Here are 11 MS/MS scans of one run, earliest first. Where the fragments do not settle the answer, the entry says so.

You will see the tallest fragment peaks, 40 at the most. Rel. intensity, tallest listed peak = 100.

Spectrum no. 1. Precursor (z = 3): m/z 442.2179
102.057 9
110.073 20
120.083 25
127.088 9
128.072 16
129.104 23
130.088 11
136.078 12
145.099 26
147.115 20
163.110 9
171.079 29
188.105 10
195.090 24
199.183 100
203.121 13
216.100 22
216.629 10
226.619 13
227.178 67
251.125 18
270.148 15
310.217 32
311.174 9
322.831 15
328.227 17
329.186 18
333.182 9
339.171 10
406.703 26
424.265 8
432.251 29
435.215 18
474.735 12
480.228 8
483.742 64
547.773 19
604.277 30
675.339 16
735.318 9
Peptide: EDLPGHGEGVGEK with an M+1 precursor
Match confidence: 0.99
Mods: none
Order not fixed by the main ion series: E1-L3, G7-G9, G11-E12
Matched peaks: 102.057 = a1; 110.073 = H immonium; 129.104 = y1-H2O; 130.088 = y1-NH3; 147.115 = y1; 216.629 = y4++; 322.831 = y10+++; 333.182 = y3; 406.703 = y8++; 432.251 = y4; 435.215 = y9++; 474.735 = y10-H2O++; 483.742 = y10++; 675.339 = y7

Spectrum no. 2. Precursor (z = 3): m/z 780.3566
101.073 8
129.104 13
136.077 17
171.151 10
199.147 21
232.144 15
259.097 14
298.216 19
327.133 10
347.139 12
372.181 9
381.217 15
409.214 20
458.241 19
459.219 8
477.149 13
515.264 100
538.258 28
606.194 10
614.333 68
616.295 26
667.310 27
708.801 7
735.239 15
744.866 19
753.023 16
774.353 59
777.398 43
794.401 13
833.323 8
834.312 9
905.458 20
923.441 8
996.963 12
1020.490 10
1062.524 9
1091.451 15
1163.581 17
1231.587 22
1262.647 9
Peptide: QW(diox)M(ox)EEVKEPNDQYVGPEGR
Match confidence: 0.90
Mods: dioxidation on W2 and oxidation on M3
Mass error: +13.1 ppm
Order not fixed by the main ion series: Q1-W2, K7-E8, P9-N10, P16-E17, G18-R19
Matched peaks: 101.073 = a1; 136.077 = Y immonium; 232.144 = y2; 259.097 = internal EE; 327.133 = internal PND; 347.139 = b2; 458.241 = y4; 477.149 = b3-NH3; 515.264 = y5; 606.194 = b4-NH3; 614.333 = y6; 616.295 = y11++; 708.801 = b11-H2O++; 735.239 = b5-NH3; 744.866 = y13++; 774.353 = precursor-H2O+++; 777.398 = y7; 794.401 = y14++; 833.323 = b6-H2O; 834.312 = b6-NH3; 905.458 = y8; 923.441 = y16++; 996.963 = y17++; 1020.490 = y9; 1091.451 = b8-NH3; 1231.587 = y11

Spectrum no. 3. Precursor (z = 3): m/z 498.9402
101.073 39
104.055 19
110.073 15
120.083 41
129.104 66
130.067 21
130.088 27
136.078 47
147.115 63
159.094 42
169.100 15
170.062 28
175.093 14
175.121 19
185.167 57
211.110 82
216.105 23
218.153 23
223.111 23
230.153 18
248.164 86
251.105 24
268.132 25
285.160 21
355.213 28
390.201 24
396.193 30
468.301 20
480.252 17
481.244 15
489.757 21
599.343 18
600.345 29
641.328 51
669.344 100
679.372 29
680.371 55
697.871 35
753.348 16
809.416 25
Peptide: VLGETLKDYDNVK with an M+1 precursor
Match confidence: 0.75
Matched peaks: 130.088 = y1-NH3; 136.078 = Y immonium; 147.115 = y1; 185.167 = a2; 641.328 = y11++; 697.871 = y12++; 753.348 = y6

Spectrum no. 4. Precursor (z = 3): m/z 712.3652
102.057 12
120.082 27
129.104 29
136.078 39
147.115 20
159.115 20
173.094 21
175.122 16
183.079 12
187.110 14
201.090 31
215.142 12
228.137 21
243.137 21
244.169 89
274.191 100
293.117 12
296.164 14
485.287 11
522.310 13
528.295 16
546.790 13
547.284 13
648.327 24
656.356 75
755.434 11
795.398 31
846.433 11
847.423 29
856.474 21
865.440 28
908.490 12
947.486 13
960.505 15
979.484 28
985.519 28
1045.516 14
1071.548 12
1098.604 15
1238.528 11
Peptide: EALEAQGHQVYIFTSTDPK with an M+1 precursor
Match confidence: 0.90
Mods: none
Order not fixed by the main ion series: E1-A2, L3-E4, A5-V10, S15-D17
Matched peaks: 102.057 = a1; 120.082 = F immonium; 129.104 = y1-H2O; 136.078 = Y immonium; 147.115 = y1; 173.094 = a2; 183.079 = b2-H2O; 201.090 = b2; 244.169 = y2; 296.164 = b3-H2O; 547.284 = y5; 648.327 = y6; 795.398 = y7; 846.433 = y15++; 908.490 = y8; 1045.516 = b10-H2O; 1071.548 = y9

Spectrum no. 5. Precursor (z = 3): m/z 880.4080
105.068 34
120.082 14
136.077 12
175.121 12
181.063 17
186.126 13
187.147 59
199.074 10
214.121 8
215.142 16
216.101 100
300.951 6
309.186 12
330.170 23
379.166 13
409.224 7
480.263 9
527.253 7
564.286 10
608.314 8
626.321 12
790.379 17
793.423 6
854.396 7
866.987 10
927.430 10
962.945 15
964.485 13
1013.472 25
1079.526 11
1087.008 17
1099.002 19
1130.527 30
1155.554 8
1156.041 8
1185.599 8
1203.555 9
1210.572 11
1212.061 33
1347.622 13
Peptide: SQYSFTANQTYHMDGNEALAFSR with an M+1 precursor
Match confidence: 0.99
Mods: none
Order not fixed by the main ion series: S1-Q2, N8-Y11, D14-N16, E17-L19, F21-S22
Matched peaks: 120.082 = F immonium; 136.077 = Y immonium; 175.121 = y1; 199.074 = b2-NH3; 216.101 = b2; 379.166 = b3; 409.224 = y3; 480.263 = y4; 793.423 = y7; 927.430 = y16++; 962.945 = y17++; 1013.472 = y18++; 1079.526 = y10; 1087.008 = y19++; 1130.527 = y20++; 1203.555 = y21-NH3++; 1210.572 = y11; 1212.061 = y21++; 1347.622 = y12

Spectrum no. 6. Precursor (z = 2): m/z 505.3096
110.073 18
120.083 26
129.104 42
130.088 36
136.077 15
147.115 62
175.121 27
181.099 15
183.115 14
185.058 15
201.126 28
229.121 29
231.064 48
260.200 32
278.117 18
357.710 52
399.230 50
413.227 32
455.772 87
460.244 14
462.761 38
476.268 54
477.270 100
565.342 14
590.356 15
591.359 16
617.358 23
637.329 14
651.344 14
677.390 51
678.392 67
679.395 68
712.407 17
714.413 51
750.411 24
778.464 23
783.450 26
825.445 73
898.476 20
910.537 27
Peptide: VLT(-h2o)PDEILK
Match confidence: 0.90
Mods: dehydration on T3
Mass error: +18.9 ppm
Order not fixed by the main ion series: D5-E6
Matched peaks: 129.104 = y1-H2O; 130.088 = y1-NH3; 147.115 = y1; 260.200 = y2; 357.710 = y6++; 399.230 = y7++; 455.772 = y8++; 617.358 = y5; 637.329 = b6; 714.413 = y6; 750.411 = b7; 910.537 = y8

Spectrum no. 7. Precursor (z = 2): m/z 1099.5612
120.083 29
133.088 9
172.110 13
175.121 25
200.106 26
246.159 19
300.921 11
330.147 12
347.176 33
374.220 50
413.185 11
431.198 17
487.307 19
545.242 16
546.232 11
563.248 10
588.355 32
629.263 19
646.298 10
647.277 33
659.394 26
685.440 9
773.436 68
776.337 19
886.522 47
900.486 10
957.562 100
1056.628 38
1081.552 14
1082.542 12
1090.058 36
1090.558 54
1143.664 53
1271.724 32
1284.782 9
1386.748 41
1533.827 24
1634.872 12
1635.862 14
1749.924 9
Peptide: QAFTDTFDQSVALNATIQAR with an M+1 precursor
Match confidence: 0.99
Mods: none
Order not fixed by the main ion series: Q1-A2, T4-D5
Matched peaks: 120.083 = F immonium; 172.110 = a2; 175.121 = y1; 200.106 = b2; 246.159 = y2; 330.147 = b3-NH3; 347.176 = b3; 374.220 = y3; 431.198 = b4-NH3; 487.307 = y4; 545.242 = b5-H2O; 546.232 = b5-NH3; 563.248 = b5; 588.355 = y5; 646.298 = b6-H2O; 647.277 = b6-NH3; 659.394 = y6; 773.436 = y7; 886.522 = y8; 957.562 = y9; 1056.628 = y10; 1090.058 = precursor-H2O++; 1090.558 = precursor-NH3++; 1143.664 = y11; 1271.724 = y12; 1386.748 = y13; 1533.827 = y14; 1634.872 = y15; 1635.862 = y15 M+1

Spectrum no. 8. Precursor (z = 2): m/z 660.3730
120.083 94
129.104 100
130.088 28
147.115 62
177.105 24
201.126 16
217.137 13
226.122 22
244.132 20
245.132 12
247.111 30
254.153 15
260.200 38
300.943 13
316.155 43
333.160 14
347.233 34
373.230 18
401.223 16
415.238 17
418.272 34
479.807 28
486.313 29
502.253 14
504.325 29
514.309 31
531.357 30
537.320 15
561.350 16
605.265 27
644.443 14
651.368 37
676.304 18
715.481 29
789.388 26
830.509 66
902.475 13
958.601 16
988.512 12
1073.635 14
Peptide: (fo)-AFDKDAIIASLK
Match confidence: 0.85
Mods: formylation on the N-terminus
Mass error: +13.8 ppm
Order not fixed by the main ion series: A1-F2
Matched peaks: 120.083 = F immonium; 129.104 = y1-H2O; 130.088 = y1-NH3; 147.115 = y1; 201.126 = internal SL; 244.132 = internal DK; 247.111 = b2; 260.200 = y2; 347.233 = y3; 418.272 = y4; 479.807 = y9++; 531.357 = y5; 537.320 = y10++; 605.265 = b5; 644.443 = y6; 651.368 = precursor-H2O++; 676.304 = b6; 715.481 = y7; 789.388 = b7; 830.509 = y8; 902.475 = b8; 958.601 = y9; 1073.635 = y10

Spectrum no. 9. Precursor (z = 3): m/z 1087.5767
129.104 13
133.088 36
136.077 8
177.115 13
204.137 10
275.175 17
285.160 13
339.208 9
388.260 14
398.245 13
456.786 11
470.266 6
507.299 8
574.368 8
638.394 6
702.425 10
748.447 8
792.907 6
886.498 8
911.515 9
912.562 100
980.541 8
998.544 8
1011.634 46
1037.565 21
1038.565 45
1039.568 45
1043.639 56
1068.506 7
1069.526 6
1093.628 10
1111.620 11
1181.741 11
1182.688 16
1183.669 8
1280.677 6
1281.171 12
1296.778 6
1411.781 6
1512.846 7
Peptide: IPSHLTVYSIAGTEDYTDDGIVPIQSVIAGK with an M+1 precursor
Match confidence: 0.99
Mods: none
Order not fixed by the main ion series: I1-V7, A11-D15, T17-D18, P23-I24, S26-V27, G30-K31
Matched peaks: 129.104 = y1-H2O; 136.077 = Y immonium; 204.137 = y2; 275.175 = y3; 339.208 = internal PIQ; 388.260 = y4; 456.786 = y9++; 574.368 = y6; 638.394 = internal PIQSVI; 702.425 = y7; 748.447 = b7; 792.907 = b15++; 911.515 = b8; 912.562 = y9; 980.541 = b9-H2O; 998.544 = b9; 1011.634 = y10; 1068.506 = b20++; 1093.628 = b10-H2O; 1111.620 = b10; 1181.741 = y12; 1296.778 = y13; 1512.846 = y15

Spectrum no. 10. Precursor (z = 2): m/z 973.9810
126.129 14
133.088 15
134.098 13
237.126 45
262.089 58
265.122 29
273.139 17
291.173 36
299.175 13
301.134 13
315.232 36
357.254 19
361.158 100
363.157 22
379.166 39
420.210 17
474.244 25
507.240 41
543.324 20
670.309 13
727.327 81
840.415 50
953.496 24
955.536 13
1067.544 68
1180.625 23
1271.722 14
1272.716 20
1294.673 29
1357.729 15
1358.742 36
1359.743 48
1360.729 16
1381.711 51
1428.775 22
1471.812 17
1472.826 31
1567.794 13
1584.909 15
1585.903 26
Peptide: TYNWSNINLLGYSMGGR with an M+1 precursor
Match confidence: 0.99
Mods: none
Order not fixed by the main ion series: T1-Y2, M14-R17
Matched peaks: 237.126 = a2; 265.122 = b2; 273.139 = internal NW-CO; 301.134 = internal NW; 361.158 = b3-H2O; 379.166 = b3; 420.210 = y4; 507.240 = y5; 670.309 = y6; 727.327 = y7; 840.415 = y8; 953.496 = y9; 1067.544 = y10; 1180.625 = y11; 1294.673 = y12; 1381.711 = y13; 1567.794 = y14

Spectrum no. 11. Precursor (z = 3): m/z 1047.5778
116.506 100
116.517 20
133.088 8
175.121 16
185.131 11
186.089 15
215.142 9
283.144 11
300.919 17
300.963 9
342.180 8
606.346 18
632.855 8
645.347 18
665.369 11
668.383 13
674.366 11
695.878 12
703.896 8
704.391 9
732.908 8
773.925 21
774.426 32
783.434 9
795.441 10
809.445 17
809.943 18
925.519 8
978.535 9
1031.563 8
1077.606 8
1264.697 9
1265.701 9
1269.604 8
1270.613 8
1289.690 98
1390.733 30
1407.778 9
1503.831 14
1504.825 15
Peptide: LALDGDVRPDIVAAGTALTPDVDVVYIVDR with an M+2 precursor
Match confidence: 0.90
Mods: none
Order not fixed by the main ion series: L1-A2, L3-V12, G15-A17, P20-D21, D23-V25, Y26-D29
Matched peaks: 175.121 = y1; 185.131 = b2; 215.142 = internal LT; 632.855 = b12++; 645.347 = y11++; 665.369 = y5; 668.383 = b13++; 695.878 = y12++; 703.896 = b14++; 773.925 = b16-H2O++; 774.426 = b16-NH3++; 809.445 = b17-H2O++; 809.943 = b17-NH3++; 925.519 = b19++; 978.535 = y8; 1031.563 = b21++; 1077.606 = y9; 1264.697 = b12; 1265.701 = b12 M+1; 1289.690 = y11; 1390.733 = y12; 1503.831 = y13; 1504.825 = y29-NH3++

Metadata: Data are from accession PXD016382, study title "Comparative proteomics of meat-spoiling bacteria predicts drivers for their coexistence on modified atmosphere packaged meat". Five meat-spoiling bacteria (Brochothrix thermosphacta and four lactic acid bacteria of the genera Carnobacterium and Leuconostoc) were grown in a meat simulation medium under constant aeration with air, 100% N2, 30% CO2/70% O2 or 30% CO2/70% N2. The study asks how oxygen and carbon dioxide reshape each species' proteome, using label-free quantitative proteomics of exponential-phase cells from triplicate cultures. The sample: material: bacterial cells; medium: meat simulation medium; time: exponential growth phase. Proteolysis: trypsin. Setup: Q Exactive HF-X, HCD.